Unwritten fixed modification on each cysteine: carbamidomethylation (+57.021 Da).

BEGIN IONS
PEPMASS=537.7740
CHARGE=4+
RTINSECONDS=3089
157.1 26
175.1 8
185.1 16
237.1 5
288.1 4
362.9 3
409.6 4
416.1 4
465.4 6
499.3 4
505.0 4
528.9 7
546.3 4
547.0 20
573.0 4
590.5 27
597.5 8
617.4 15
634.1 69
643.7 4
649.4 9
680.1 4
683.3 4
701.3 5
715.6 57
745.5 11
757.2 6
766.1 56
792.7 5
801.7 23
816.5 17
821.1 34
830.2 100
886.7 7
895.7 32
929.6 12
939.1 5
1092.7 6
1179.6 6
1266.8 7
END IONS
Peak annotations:
* 157.1 = a2 or y1-18
* 175.1 = y1
* 185.1 = b2
* 465.4 = y8^2+
* 546.3 = y4
* 547.0 = y9^2+
* 590.5 = y10^2+
* 597.5 = y16^3+
* 617.4 = y5
* 634.1 = y11^2+
* 649.4 = y18-18^3+
* 715.6 = y12^2+
* 745.5 = y6
* 766.1 = y13^2+
* 801.7 = y14^2+
* 816.5 = y7
* 821.1 = y15-18^2+
* 830.2 = y15^2+
* 895.7 = y16^2+
* 929.6 = y8
* 939.1 = y17^2+
* 1092.7 = y9
* 1179.6 = y10
* 1266.8 = y11
Possible peptides:
1. ALSSMGATYSSYLAKADQKR (0.99)
Molecular formula: C92H150N26O31S; Calculated mass: 2147.0681 Da; Precursor mass error: -0.6 ppm; Matched intensity: 89%; Backbone bonds with an ion: 16 of 19; Taxon: Pogona vitticeps; Precursor neutral mass: 2147.067 Da

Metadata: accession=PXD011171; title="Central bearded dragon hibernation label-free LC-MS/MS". The sample comes from Pogona vitticeps. Protein digestion was performed with trypsin. Instrument of acquisition: Orbitrap Fusion Lumos. Fragment masses are of low resolution, good to about 0.5 m/z.